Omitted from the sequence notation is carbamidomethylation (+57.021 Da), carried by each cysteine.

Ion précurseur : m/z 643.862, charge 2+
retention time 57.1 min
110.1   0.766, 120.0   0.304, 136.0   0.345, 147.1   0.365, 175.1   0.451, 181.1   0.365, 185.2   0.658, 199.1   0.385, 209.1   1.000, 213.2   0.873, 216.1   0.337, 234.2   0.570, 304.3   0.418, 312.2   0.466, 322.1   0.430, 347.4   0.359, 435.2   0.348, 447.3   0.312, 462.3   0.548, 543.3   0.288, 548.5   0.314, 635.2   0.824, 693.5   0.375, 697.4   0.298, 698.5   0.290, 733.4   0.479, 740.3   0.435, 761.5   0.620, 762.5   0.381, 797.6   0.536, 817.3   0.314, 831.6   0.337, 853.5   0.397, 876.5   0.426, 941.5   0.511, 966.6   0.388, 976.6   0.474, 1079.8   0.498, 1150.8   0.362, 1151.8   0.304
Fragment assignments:
y1 175.1
a2 185.2
b2 213.2
b3 312.2
y2 322.1
precursor-H2O²⁺ 635.2
y7 761.5
y7 13C 762.5
y8 876.5
Proposed peptide: VLVVDPVSGVM[Oxidation]R (almost certain)
Mods: oxidation on M11
Elemental formula: C56H99N15O17S
Bonds covered: 6 of 11
Species: Toxoplasma gondii
Precursor neutral mass: 1285.709 Da

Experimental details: Sample source (organism): Toxoplasma gondii. Peptides were produced with trypsin as the protease. Acquisition was done on Orbitrap Eclipse. Fragment masses are of low resolution, good to about 0.5 m/z.